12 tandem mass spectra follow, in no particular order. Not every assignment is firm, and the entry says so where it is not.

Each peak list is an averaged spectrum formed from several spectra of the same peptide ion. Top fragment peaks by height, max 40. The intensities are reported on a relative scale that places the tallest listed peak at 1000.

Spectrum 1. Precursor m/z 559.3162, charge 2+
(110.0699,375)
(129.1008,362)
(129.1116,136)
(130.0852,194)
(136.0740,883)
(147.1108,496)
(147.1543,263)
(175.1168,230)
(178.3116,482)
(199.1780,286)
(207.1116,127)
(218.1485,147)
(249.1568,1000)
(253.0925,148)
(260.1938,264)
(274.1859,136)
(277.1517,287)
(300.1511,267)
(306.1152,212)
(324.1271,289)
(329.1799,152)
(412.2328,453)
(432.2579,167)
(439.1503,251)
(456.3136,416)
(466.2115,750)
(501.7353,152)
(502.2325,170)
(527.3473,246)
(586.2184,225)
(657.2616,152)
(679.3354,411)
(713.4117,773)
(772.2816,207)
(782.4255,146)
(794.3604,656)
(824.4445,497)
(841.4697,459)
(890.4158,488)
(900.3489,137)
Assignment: YLQGEAPVIK [very strong]
Mods: none
Protein: RecBCD enzyme subunit RecB (recB, P08394)
Location: 200-209
Organism: Escherichia coli
Annotated peaks: 129.1008 = y1-H2O, 130.0852 = y1-NH3, 136.0740 = imm. Y, 147.1108 = y1, 249.1568 = a2, 260.1938 = y2, 277.1517 = b2, 412.2328 = y8-H2O++, 456.3136 = y4, 527.3473 = y5, 713.4117 = y7, 824.4445 = y8-NH3, 841.4697 = y8

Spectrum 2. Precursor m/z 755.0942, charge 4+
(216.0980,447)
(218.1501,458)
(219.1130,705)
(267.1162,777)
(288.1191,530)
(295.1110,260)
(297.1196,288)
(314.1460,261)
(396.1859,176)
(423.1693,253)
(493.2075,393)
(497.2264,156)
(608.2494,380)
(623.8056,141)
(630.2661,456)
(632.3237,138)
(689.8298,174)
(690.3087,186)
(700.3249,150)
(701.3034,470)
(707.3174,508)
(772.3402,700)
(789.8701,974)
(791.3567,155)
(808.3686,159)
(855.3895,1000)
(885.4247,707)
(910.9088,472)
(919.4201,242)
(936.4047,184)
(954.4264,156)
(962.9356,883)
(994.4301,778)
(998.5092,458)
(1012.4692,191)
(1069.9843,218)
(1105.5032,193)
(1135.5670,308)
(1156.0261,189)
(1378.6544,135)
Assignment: YMQGQVTADVSQMAEDQHLLAAHC[Carbamidomethyl]DAK [very strong]
Mods: carbamidomethylation on C24
Protein: tRNA-modifying protein YgfZ (ygfZ, P0ADE8)
Location: 40-66
Organism: Escherichia coli
Annotated peaks: 216.0980 = SQ internal, 218.1501 = y2, 267.1162 = a2, 288.1191 = TAD internal, 295.1110 = b2, 314.1460 = QGQ internal, 423.1693 = b3, 493.2075 = y4, 608.2494 = b5, 623.8056 = y11-NH3++, 630.2661 = y5, 689.8298 = y12++, 701.3034 = y6, 707.3174 = b6, 772.3402 = y7, 789.8701 = y14++, 808.3686 = b7, 855.3895 = y15++, 885.4247 = y8, 910.9088 = y16-NH3++, 919.4201 = y16++, 954.4264 = y17-NH3++, 962.9356 = y17++, 994.4301 = b9, 998.5092 = y9, 1012.4692 = y18++, 1069.9843 = y19++, 1105.5032 = y20++, 1135.5670 = y10, 1156.0261 = y21++, 1378.6544 = y12

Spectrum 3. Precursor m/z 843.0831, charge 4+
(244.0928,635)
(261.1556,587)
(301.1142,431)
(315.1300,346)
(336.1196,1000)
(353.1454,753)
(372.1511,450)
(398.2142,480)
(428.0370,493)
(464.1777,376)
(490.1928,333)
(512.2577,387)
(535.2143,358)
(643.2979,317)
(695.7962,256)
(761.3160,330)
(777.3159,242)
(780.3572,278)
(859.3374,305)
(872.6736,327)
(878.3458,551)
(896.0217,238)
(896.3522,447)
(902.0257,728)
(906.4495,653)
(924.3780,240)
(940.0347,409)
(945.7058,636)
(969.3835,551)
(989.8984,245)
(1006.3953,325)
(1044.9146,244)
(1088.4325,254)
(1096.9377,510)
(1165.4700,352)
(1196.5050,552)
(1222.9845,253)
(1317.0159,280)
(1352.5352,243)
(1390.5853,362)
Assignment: YGDQAMAGMDHSQMMGHMGHGNMNHMNHGGK [very strong]
Mods: none
Protein: Multicopper oxidase CueO (cueO, P36649)
Location: 371-401
Organism: Escherichia coli
Annotated peaks: 244.0928 = DQ internal, 261.1556 = y3, 301.1142 = GDQ internal, 315.1300 = DQA internal, 336.1196 = b3, 372.1511 = GDQA internal, 398.2142 = y4, 464.1777 = b4, 512.2577 = y5, 535.2143 = b5, 643.2979 = y6, 695.7962 = y13++, 761.3160 = y14++, 777.3159 = y21+++, 780.3572 = y7, 859.3374 = y23+++, 878.3458 = y24+++, 902.0257 = y25+++, 945.7058 = y26+++, 969.3835 = y27+++, 1044.9146 = y19-NH3++, 1088.4325 = y20-NH3++, 1096.9377 = y20++, 1165.4700 = y21++, 1196.5050 = y11, 1222.9845 = y22++, 1317.0159 = y24++, 1352.5352 = y25++, 1390.5853 = y13

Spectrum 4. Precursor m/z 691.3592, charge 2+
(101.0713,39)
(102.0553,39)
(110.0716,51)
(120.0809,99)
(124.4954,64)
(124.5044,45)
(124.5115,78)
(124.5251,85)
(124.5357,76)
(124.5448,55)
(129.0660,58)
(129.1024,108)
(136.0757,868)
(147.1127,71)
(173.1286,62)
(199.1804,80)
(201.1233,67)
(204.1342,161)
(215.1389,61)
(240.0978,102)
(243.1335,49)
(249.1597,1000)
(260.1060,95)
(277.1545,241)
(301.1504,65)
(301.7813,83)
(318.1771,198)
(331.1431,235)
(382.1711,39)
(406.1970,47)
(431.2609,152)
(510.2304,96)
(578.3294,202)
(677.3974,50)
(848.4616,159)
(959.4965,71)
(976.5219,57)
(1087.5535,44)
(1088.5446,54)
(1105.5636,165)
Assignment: YIEQGNVFLNGK [very strong]
Mods: none
Protein: Dual-specificity RNA pseudouridine synthase RluF (rluF, P32684)
Location: 27-38
Organism: Escherichia coli
Annotated peaks: 101.0713 = imm. Q, 102.0553 = imm. E, 120.0809 = imm. F, 129.1024 = y1-H2O, 136.0757 = imm. Y, 147.1127 = y1, 204.1342 = y2, 215.1389 = IE-CO internal, 243.1335 = IE internal, 249.1597 = a2, 277.1545 = b2, 301.1504 = y3-NH3, 318.1771 = y3, 406.1970 = b3, 431.2609 = y4, 578.3294 = y5, 677.3974 = y6, 848.4616 = y8, 959.4965 = y9-NH3, 976.5219 = y9, 1087.5535 = y10-H2O, 1088.5446 = y10-NH3, 1105.5636 = y10

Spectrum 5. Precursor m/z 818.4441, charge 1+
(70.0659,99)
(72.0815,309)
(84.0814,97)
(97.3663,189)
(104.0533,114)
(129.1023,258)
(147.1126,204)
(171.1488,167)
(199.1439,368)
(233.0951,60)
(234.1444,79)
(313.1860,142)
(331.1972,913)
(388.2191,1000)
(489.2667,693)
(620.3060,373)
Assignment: VVMTGPSK [very strong]
Mods: none
Protein: Glyceraldehyde-3-phosphate dehydrogenase A (gapA, P0A9B2)
Location: 117-124
Organism: Escherichia coli
Annotated peaks: 70.0659 = imm. P, 72.0815 = imm. V, 84.0814 = imm. K-NH3, 104.0533 = imm. M, 129.1023 = y1-H2O, 147.1126 = y1, 171.1488 = a2, 199.1439 = b2, 233.0951 = MT internal, 234.1444 = y2, 313.1860 = y3-H2O, 331.1972 = y3, 388.2191 = y4, 489.2667 = y5, 620.3060 = y6

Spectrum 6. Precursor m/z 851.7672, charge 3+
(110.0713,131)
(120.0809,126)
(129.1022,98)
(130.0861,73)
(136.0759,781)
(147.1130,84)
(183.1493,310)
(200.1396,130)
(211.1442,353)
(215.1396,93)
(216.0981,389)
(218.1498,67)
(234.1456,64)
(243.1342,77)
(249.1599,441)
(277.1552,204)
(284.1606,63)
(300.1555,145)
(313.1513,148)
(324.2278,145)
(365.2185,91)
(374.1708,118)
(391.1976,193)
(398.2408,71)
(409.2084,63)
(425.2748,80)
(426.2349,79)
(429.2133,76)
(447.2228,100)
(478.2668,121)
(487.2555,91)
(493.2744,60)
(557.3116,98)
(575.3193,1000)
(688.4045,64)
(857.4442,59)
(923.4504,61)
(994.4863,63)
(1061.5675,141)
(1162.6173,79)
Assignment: YLNLLDYSHN[Deamidated]VLLASDVEQFAK [strong]
Mods: deamidation on N10
Protein: Tail-specific protease (prc, P23865)
Location: 74-95
Organism: Escherichia coli
Annotated peaks: 110.0713 = imm. H, 120.0809 = imm. F, 129.1022 = y1-H2O, 130.0861 = y1-NH3, 136.0759 = imm. Y, 147.1130 = y1, 200.1396 = y2-H2O, 218.1498 = y2, 249.1599 = a2, 277.1552 = b2, 365.2185 = y3, 374.1708 = b3-NH3, 391.1976 = b3, 487.2555 = b4-NH3, 493.2744 = y4, 923.4504 = y8, 994.4863 = y9

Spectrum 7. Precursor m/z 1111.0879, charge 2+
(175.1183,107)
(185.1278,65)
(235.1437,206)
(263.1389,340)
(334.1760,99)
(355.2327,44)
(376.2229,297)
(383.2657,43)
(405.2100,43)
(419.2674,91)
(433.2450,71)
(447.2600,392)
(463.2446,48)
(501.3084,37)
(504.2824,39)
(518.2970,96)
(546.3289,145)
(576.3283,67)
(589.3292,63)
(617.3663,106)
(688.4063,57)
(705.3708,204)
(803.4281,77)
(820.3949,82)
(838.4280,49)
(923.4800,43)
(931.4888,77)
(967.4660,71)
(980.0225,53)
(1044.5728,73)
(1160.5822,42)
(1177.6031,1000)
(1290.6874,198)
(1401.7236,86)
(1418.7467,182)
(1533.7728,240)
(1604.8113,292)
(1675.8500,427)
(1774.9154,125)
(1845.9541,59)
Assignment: YVLAVAADQLPLFDELC[Carbamidomethyl]KR [very strong]
Mods: carbamidomethylation on C17
Protein: Phosphoribosylformylglycinamidine synthase (purL, P15254)
Location: 551-569
Organism: Escherichia coli
Annotated peaks: 175.1183 = y1, 185.1278 = LA internal, 235.1437 = a2, 263.1389 = b2, 355.2327 = LAVA internal, 376.2229 = b3, 383.2657 = VLAV internal, 419.2674 = a4, 447.2600 = b4, 463.2446 = y3, 546.3289 = b5, 576.3283 = y4, 617.3663 = b6, 688.4063 = b7, 705.3708 = y5, 803.4281 = b8, 820.3949 = y6, 838.4280 = y14++, 923.4800 = y16++, 931.4888 = b9, 967.4660 = y7, 980.0225 = y17++, 1044.5728 = b10, 1160.5822 = y9-NH3, 1177.6031 = y9, 1290.6874 = y10, 1418.7467 = y11, 1533.7728 = y12, 1604.8113 = y13, 1675.8500 = y14, 1774.9154 = y15, 1845.9541 = y16

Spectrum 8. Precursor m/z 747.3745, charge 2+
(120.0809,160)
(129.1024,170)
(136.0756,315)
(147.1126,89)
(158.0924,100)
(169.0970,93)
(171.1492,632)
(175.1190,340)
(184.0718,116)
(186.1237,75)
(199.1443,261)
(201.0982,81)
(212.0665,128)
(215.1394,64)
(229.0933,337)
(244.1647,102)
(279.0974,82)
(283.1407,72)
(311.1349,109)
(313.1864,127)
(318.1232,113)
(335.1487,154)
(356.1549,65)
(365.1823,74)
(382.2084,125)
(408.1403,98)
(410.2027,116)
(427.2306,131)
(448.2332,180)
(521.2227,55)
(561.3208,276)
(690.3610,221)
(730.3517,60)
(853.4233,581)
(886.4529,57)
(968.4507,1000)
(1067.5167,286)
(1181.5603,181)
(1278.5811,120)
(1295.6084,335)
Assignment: VVNNVDYELLC[Carbamidomethyl]R [very strong]
Mods: carbamidomethylation on C11
Protein: Formate hydrogenlyase transcriptional activator FhlA (fhlA, P19323)
Location: 171-182
Organism: Escherichia coli
Annotated peaks: 136.0756 = imm. Y, 158.0924 = y1-NH3, 171.1492 = a2, 175.1190 = y1, 199.1443 = b2, 201.0982 = NN-CO internal, 229.0933 = NN internal, 279.0974 = DY internal, 313.1864 = b3, 318.1232 = y2-NH3, 335.1487 = y2, 408.1403 = DYE internal, 410.2027 = b4-NH3, 427.2306 = b4, 448.2332 = y3, 521.2227 = DYEL internal, 561.3208 = y4, 690.3610 = y5, 853.4233 = y6, 968.4507 = y7, 1067.5167 = y8, 1181.5603 = y9, 1278.5811 = y10-NH3, 1295.6084 = y10

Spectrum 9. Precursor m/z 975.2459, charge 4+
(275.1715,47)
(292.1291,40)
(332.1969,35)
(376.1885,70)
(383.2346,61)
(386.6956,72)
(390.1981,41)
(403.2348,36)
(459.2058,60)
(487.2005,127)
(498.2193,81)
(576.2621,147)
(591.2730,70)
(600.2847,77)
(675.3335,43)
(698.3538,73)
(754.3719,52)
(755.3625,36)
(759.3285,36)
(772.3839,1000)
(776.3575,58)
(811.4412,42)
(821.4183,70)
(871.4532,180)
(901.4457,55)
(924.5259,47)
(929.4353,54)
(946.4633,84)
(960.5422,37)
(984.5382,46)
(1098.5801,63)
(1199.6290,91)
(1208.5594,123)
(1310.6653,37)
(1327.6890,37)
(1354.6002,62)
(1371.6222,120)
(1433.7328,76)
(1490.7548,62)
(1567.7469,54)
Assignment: YAENINAGLFDYPVLMAADILLYQTNLVPVGEDQK [very strong]
Mods: none
Protein: Tryptophan--tRNA ligase (trpS, P00954)
Location: 117-151
Organism: Escherichia coli
Annotated peaks: 275.1715 = y2, 292.1291 = YQ internal, 376.1885 = LFD internal, 386.6956 = y7++, 390.1981 = y3, 498.2193 = PVGED internal, 576.2621 = y5, 591.2730 = b5, 675.3335 = y6, 754.3719 = y7-H2O, 755.3625 = y7-NH3, 759.3285 = b7-NH3, 772.3839 = y7, 776.3575 = b7, 871.4532 = y8, 929.4353 = b9-NH3, 946.4633 = b9, 984.5382 = y9, 1098.5801 = y10, 1199.6290 = y11, 1208.5594 = b11, 1310.6653 = y12-NH3, 1327.6890 = y12, 1354.6002 = b12-NH3, 1371.6222 = b12, 1490.7548 = y13, 1567.7469 = b14

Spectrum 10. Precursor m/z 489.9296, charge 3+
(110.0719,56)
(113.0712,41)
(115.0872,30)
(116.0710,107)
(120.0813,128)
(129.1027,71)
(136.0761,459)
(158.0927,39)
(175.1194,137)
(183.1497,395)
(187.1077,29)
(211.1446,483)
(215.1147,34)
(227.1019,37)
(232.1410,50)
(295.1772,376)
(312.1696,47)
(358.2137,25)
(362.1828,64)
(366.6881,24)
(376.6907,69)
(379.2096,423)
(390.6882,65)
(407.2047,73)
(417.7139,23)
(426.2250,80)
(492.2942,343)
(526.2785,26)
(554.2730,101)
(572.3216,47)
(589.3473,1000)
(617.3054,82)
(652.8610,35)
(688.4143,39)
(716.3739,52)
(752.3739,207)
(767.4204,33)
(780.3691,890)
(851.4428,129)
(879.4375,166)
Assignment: YSRFPEVPLFGR [very strong]
Mods: none
Protein: Chromosome partition protein MukB (mukB, P22523)
Location: 769-780
Organism: Escherichia coli
Annotated peaks: 120.0813 = imm. F, 136.0761 = imm. Y, 158.0927 = y1-NH3, 175.1194 = y1, 183.1497 = PL-CO internal, 211.1446 = PL internal, 215.1147 = y2-NH3, 227.1019 = PE internal, 232.1410 = y2, 295.1772 = y5++, 358.2137 = PLF internal, 362.1828 = y3-NH3, 379.2096 = y3, 390.6882 = b6++, 407.2047 = b3, 492.2942 = y4, 526.2785 = a4, 554.2730 = b4, 572.3216 = y5-NH3, 589.3473 = y5, 652.8610 = y11++, 688.4143 = y6, 752.3739 = a6, 780.3691 = b6, 851.4428 = a7, 879.4375 = b7

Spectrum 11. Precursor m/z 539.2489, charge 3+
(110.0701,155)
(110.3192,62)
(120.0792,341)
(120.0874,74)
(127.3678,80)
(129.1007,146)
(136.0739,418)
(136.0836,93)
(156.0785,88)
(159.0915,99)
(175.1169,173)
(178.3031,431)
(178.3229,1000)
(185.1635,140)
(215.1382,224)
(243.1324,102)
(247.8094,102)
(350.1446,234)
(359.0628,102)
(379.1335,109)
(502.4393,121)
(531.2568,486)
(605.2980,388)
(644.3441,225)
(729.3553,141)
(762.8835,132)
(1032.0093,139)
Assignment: YWMTFNEINNQR [strong]
Mods: none
Protein: 6-phospho-beta-glucosidase BglA (bglA, Q46829)
Location: 174-185
Organism: Escherichia coli
Annotated peaks: 120.0792 = imm. F, 136.0739 = imm. Y, 159.0915 = imm. W, 175.1169 = y1, 350.1446 = b2, 531.2568 = y4, 644.3441 = y5

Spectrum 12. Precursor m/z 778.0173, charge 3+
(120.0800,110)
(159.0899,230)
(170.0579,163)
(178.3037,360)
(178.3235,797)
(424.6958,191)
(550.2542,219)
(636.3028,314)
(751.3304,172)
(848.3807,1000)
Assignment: WPLAHM[Oxidation]M[Oxidation]DLLEDPDFNEAR [weak]
Annotated peaks: 120.0800 = imm. F, 159.0899 = imm. W, 424.6958 = y7++, 636.3028 = y5, 751.3304 = y6, 848.3807 = y7

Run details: Sample species: Escherichia coli. The method of fragmentation was HCD.